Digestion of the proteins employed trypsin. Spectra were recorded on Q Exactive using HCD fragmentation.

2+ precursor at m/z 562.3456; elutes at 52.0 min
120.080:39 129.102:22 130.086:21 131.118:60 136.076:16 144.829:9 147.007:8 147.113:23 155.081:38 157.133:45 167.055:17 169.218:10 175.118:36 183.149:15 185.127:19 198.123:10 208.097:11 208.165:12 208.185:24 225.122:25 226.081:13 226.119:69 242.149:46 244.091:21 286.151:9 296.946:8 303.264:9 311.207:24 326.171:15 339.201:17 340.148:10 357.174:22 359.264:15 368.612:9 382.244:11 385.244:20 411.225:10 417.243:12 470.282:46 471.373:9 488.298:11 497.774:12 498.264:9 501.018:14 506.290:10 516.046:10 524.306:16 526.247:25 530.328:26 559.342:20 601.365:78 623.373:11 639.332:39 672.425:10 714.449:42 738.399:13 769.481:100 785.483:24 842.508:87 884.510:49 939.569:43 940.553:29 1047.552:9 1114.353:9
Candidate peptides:
#1 ALPGAIALLER (prob. 99%)
Modified residues: none
Elemental formula: C51H90N14O14
Monoisotopic mass: 1122.6761 Da
Mass error: +0.5 ppm
Matched intensity: 37%
Residues the ladder does not order: A1-L2, L9-E10
Annotation:
157.133 a2
175.118 y1
185.127 b2
226.119 internal PGA
242.149 internal GAI
286.151 y2-H2O
311.207 a4
339.201 b4
417.243 y3
470.282 y9^2
530.328 y4
601.365 y5
714.449 y6
785.483 y7
842.508 y8